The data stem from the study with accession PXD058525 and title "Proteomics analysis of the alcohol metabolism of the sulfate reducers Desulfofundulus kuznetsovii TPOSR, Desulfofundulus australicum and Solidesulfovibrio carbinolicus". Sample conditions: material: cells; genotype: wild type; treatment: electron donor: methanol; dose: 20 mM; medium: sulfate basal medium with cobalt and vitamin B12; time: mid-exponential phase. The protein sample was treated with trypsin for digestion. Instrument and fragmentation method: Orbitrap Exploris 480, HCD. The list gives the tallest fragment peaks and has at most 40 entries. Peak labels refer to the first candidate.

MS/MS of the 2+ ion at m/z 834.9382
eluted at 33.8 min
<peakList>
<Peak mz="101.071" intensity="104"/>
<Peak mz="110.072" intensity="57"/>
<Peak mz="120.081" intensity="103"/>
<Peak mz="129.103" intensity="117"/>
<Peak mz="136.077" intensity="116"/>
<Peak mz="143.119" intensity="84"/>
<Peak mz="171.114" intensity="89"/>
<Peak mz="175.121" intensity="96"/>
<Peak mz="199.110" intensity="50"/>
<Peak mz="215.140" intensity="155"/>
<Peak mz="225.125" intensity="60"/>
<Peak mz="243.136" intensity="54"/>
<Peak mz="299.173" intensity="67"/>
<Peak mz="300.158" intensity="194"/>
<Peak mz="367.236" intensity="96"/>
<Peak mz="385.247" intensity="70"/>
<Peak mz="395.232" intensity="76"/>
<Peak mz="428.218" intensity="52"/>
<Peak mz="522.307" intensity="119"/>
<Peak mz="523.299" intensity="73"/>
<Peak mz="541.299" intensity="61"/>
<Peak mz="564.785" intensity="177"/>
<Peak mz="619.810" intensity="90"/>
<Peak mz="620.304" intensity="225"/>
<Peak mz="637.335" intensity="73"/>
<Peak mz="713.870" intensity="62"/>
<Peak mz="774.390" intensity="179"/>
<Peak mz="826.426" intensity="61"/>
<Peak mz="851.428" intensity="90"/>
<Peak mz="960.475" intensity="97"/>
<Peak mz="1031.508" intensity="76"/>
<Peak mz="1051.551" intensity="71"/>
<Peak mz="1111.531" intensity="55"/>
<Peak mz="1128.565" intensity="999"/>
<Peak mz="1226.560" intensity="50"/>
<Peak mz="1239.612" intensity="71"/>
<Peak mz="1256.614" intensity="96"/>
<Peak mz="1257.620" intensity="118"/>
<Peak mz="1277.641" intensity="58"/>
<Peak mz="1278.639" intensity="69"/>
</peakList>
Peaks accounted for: y1 175.121 | y4 522.307 | y5 637.335 | y6 774.390 | y7 960.475 | y8 1031.508 | y9 1128.565 | y9++ 564.785 | y10 1256.614 | y12++ 713.870 | b2 243.136 | b3 300.158 | b5 541.299 | y5-NH3 620.304 | y9-NH3 1111.531 | y10-H2O++ 619.810 | b2-H2O 225.125 | b4-H2O 395.232 | a2 215.140 | precursor-NH3++ 826.426 | internal IG-CO 143.119 | internal IG 171.114 | internal GLQ 299.173 | imm. Q 101.071 | imm. H 110.072 | imm. F 120.081 | y10 isotope 1257.620
Peptide matches:
  EIGLQPAWHDFSIR	99%
Chemical formula: C77H113N21O21; Calculated mass: 1667.8420 Da; Matched intensity: 79%; Cleavages seen: 10 of 13; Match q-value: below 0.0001; From protein: Uncharacterized protein (C3Y92_05220, A0A4P6HJN2); Order not shown by the fragments: E1-I2, F11-I13